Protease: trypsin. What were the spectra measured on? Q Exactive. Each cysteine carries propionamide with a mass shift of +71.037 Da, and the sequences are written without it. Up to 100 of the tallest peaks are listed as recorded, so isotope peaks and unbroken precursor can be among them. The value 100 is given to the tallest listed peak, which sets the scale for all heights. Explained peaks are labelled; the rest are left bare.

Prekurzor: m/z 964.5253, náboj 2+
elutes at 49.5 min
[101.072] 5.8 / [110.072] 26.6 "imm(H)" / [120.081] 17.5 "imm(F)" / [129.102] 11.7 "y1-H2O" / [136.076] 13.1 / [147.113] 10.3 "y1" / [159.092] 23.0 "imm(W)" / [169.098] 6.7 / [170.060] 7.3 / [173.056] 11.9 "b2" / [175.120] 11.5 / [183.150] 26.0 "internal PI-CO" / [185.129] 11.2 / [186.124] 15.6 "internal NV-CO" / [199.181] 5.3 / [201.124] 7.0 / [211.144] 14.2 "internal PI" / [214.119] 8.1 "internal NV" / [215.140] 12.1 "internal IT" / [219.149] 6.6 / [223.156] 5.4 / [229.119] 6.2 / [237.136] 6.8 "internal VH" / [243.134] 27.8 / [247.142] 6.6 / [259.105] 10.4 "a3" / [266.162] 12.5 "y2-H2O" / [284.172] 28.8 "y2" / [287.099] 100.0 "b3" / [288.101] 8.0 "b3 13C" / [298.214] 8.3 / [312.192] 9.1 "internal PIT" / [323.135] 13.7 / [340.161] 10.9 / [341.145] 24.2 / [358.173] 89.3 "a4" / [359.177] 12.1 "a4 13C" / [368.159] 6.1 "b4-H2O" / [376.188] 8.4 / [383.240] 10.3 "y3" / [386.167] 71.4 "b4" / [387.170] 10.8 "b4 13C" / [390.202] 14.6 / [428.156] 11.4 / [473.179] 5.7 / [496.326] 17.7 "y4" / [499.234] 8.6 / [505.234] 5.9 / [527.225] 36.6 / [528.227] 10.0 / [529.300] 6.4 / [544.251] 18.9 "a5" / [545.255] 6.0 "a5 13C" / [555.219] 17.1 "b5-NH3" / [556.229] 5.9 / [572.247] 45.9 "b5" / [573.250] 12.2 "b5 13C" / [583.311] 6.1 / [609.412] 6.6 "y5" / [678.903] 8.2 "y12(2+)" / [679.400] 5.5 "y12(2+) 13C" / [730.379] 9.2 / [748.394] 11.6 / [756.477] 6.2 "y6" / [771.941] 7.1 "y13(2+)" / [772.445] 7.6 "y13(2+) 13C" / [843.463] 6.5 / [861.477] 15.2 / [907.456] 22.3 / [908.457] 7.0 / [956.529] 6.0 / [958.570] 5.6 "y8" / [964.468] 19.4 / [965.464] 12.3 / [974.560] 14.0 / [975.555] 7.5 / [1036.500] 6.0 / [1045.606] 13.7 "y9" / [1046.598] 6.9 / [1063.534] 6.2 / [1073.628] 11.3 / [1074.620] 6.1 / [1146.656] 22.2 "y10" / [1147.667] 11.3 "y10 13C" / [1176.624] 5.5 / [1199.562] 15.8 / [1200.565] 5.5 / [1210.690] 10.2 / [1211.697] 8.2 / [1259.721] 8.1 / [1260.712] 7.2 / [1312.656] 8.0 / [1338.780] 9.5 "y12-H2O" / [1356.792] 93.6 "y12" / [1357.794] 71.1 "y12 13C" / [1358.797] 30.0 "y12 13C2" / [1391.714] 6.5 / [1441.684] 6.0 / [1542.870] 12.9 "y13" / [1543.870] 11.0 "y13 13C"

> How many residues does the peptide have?
17 amino acid residues.

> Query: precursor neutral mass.
1927.036 Da, from (m/z − 1.00728) × 2.

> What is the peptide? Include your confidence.
GDNVWPITSTTFILVHK
Estimated probability: 0.90
Next best: -

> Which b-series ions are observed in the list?
b2, b3, b4 and b5.

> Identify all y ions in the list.
y1, y2, y3, y4, y5, y6, y8, y9, y10, y12 and y13.

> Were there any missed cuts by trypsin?
None were missed.

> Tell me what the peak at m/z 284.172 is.
The signal at m/z 284.172 corresponds to y2, namely the last 2 residues (HK), charge 1+.